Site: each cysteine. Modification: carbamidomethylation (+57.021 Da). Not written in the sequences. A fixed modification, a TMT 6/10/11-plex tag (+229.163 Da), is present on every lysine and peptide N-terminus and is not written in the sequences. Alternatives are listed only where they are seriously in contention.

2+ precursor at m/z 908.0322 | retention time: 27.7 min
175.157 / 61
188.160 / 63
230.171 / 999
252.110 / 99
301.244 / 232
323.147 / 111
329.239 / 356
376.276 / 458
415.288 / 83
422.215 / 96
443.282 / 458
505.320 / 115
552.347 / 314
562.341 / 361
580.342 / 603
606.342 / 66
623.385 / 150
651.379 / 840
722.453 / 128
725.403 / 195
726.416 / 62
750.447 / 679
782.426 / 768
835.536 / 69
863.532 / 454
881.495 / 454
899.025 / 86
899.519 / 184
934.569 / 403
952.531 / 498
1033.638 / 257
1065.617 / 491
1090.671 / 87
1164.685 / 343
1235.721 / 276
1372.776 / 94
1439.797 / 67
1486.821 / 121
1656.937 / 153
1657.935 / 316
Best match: VNHAVLAVGYGEK (99%)
Formula: C77[13C]8H137N19[15N]2O22
Calculated monoisotopic mass: 1814.0456 Da
Precursor error: +2.3 ppm
Matched intensity: 93%
Bonds covered: 12 of 12
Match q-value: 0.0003
Source protein: Pro-cathepsin H (CTSH, P09668)
Position in protein: 279-291
Taxon: Homo sapiens
Precursor neutral mass: 1814.050 Da
Residues the ladder does not order: none
Identified fragments:
ion	m/z
tag ion	230.171
internal NH	252.110
a1	301.244
internal NHA	323.147
b1	329.239
y1	376.276
a2	415.288
internal NHAV	422.215
b2	443.282
y2	505.320
a3	552.347
y3	562.341
b3	580.342
a4	623.385
b4	651.379
a5	722.453
y4	725.403
b5	750.447
y5	782.426
a6	835.536
b6	863.532
y6	881.495
p-18^2+	899.025
p-17^2+	899.519
b7	934.569
y7	952.531
b8	1033.638
y8	1065.617
y9	1164.685
y10	1235.721
y11	1372.776
b12	1439.797
y12	1486.821

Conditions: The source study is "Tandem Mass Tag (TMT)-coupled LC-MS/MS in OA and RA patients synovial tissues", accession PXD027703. The biological source of the sample is Homo sapiens. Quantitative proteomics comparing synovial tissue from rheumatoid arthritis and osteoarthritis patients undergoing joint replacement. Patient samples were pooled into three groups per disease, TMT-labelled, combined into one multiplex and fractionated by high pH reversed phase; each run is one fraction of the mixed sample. Conditions of this sample: run type: fraction series; material: synovial tissue; mixed groups: rheumatoid arthritis pools and osteoarthritis pools; extract: high pH reversed-phase peptide fraction. Digestion was done with trypsin. These are HCD spectra acquired on Q Exactive.